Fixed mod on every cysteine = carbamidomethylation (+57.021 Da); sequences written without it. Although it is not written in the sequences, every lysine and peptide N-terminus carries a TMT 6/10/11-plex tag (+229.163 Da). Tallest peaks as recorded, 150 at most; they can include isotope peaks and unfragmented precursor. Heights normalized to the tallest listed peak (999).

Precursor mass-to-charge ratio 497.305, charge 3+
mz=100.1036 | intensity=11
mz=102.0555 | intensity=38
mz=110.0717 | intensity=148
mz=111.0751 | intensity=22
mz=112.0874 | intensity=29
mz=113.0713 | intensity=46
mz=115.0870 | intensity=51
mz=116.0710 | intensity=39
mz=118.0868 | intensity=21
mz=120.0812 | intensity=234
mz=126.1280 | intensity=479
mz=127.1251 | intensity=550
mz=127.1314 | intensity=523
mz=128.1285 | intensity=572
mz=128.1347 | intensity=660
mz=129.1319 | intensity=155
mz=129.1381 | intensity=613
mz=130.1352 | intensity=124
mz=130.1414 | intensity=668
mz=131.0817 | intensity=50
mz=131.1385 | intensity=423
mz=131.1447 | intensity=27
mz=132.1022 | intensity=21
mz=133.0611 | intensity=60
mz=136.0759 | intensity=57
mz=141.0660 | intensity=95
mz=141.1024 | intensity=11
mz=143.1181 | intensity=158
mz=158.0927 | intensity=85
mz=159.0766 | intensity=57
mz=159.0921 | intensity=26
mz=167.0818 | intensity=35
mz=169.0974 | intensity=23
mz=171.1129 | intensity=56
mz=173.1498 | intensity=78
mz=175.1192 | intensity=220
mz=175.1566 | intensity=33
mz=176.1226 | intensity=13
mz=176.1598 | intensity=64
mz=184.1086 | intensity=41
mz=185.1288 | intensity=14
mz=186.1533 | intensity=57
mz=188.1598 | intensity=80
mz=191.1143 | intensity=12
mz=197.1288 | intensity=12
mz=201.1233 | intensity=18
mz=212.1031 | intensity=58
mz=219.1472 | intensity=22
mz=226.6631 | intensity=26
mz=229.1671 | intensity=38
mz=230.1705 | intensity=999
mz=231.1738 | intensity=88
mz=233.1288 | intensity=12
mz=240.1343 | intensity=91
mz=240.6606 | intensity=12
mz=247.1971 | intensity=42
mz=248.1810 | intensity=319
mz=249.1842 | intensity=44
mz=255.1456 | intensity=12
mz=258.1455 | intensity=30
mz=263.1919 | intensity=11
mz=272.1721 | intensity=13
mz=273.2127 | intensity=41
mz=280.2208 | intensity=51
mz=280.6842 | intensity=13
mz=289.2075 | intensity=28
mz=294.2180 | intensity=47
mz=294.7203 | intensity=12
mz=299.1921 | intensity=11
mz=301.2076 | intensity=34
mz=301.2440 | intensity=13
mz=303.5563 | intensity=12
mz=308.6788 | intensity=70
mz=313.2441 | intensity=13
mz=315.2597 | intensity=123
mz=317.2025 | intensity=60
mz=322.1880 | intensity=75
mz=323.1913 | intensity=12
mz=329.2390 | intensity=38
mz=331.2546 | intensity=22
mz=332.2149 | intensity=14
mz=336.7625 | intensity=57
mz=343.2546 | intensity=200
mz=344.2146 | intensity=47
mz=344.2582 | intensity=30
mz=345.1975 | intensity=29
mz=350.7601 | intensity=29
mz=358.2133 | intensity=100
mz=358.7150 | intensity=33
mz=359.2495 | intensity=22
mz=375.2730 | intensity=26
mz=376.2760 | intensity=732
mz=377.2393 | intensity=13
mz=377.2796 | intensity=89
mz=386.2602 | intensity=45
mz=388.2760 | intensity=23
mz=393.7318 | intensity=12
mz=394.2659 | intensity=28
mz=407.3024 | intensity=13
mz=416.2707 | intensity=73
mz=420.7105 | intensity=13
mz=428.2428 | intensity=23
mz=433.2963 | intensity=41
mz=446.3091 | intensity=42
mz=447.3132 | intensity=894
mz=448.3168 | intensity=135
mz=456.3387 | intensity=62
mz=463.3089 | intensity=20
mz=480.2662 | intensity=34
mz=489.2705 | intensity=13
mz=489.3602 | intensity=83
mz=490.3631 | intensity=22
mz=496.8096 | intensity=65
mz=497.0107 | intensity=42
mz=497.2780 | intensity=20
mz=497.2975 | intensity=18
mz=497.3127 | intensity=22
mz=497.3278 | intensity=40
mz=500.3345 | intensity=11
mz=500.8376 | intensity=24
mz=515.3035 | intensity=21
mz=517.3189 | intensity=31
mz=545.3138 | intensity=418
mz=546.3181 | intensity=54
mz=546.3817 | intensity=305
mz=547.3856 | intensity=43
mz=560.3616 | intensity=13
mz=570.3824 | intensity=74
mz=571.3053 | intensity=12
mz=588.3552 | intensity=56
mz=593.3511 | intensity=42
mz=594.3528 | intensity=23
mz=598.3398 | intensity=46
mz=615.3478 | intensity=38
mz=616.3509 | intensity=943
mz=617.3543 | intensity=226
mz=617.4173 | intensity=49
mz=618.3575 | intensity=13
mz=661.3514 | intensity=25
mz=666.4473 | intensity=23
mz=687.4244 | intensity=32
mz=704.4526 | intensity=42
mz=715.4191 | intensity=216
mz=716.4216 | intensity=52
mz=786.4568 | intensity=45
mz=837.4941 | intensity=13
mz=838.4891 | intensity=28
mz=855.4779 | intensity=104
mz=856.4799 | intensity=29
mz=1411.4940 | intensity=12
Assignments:
* 102.0555 = immonium E
* 126.1280 = reporter ion
* 127.1251 = reporter ion
* 127.1314 = reporter ion
* 128.1285 = reporter ion
* 128.1347 = reporter ion
* 129.1319 = reporter ion
* 129.1381 = reporter ion
* 130.1352 = reporter ion
* 130.1414 = reporter ion
* 131.0817 = int(AS-CO)
* 131.1385 = reporter ion
* 131.1447 = reporter ion
* 141.0660 = int(AS-H2O)
* 143.1181 = int(AV-CO)
* 159.0766 = int(AS)
* 171.1129 = int(AV)
* 230.1705 = cleaved tag
* 231.1738 = cleaved tag M+1
* 240.1343 = int(VAS-H2O)
* 258.1455 = int(VAS)
* 289.2075 = a1
* 317.2025 = b1
* 344.2146 = y5-NH3²⁺
* 359.2495 = y1-NH3
* 376.2760 = y1
* 377.2796 = y1 M+1
* 388.2760 = a2
* 416.2707 = b2
* 447.3132 = y2
* 448.3168 = y2 M+1
* 517.3189 = a3
* 545.3138 = b3
* 546.3181 = b3 M+1
* 546.3817 = y3
* 547.3856 = y3 M+1
* 588.3552 = a4
* 598.3398 = b4-H2O
* 616.3509 = b4
* 617.3543 = b4 M+1
* 617.4173 = y4
* 618.3575 = b4 M+2
* 687.4244 = y5-NH3
* 704.4526 = y5
* 715.4191 = b5
* 716.4216 = b5 M+1
* 786.4568 = b6
* 855.4779 = b7-H2O
* 856.4799 = b7-H2O M+1
Candidates:
1) SVEAVASAVAK (very strong)
Calculated monoisotopic mass: 1488.8917 Da; Share of listed intensity explained: 72%; Backbone bonds with an ion: 10 of 10; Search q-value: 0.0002; Source protein: COP9 signalosome complex subunit 4 (EMIHUDRAFT_415737, R1ELX6); Protein's organism: Emiliania huxleyi; Order not shown by the fragments: none

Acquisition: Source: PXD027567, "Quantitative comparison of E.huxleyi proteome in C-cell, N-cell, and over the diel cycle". In terms of species, the sample is from Emiliania huxleyi. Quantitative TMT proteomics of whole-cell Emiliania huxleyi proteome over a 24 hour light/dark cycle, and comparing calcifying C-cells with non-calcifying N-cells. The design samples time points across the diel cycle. Digestion: trypsin. Acquisition details: instrument Q Exactive HF, fragmentation HCD.